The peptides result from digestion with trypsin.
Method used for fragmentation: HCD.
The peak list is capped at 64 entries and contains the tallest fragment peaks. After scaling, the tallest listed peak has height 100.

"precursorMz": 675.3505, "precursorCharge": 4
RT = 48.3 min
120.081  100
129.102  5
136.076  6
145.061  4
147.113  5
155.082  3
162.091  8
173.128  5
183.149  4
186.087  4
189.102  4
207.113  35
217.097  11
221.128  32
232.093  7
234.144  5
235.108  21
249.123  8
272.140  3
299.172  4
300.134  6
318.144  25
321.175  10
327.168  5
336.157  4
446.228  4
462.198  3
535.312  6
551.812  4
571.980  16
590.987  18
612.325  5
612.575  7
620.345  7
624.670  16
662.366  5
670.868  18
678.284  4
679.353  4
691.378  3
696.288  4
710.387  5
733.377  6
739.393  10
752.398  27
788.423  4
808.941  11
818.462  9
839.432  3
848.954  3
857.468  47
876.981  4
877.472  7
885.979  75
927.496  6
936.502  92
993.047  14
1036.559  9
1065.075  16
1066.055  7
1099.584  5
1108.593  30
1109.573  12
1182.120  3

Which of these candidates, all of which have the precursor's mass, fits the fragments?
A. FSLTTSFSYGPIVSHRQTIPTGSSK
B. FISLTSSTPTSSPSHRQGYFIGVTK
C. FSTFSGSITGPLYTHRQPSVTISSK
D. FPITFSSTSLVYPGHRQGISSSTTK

Answer: C

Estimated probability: 99%
Fragment ions: immonium F = 120.081 | y(17) 2+ = 936.502 | y(16) 2+ = 885.979 | y(15) 2+ = 857.468 | a(2) = 207.113 | internal-TF-CO = 221.128 | y(21) 2+ = 1108.593 | y(13) 2+ = 752.398 | b(3)-H2O = 318.144 | b(2) = 235.108 | y(16) 3+ = 590.987 | y(12) 2+ = 670.868 | y(17) 3+ = 624.670 | y(15) 3+ = 571.980 | y(20) 2+ = 1065.075 | y(18) 2+ = 993.047 | b(2)-H2O = 217.097 | y(14) 2+ = 808.941 | y(3) = 321.175 | y(21) 3+ = 739.393 | y(8) = 818.462 | y(19) 2+ = 1036.559 | internal-TF = 249.123 | y(11) 2+ = 620.345 | y(16)-NH3 2+ = 877.472 | internal-SGS = 232.093 | y(5) = 535.312 | y(17)-H2O 2+ = 927.496 | immonium Y = 136.076 | y(21)-H2O 2+ = 1099.584 | y(18) 3+ = 662.366 | y(1) = 147.113 | y(1)-H2O = 129.102 | y(2) = 234.144 | y(20) 3+ = 710.387 | b(3) = 336.157 | y(22) 3+ = 788.423 | y(16)-H2O 2+ = 876.981 | internal-SG = 145.061 | y(10) 2+ = 551.812 | y(15)-NH3 2+ = 848.954 | internal-GP = 155.082 | y(19) 3+ = 691.378 | y(22) 2+ = 1182.120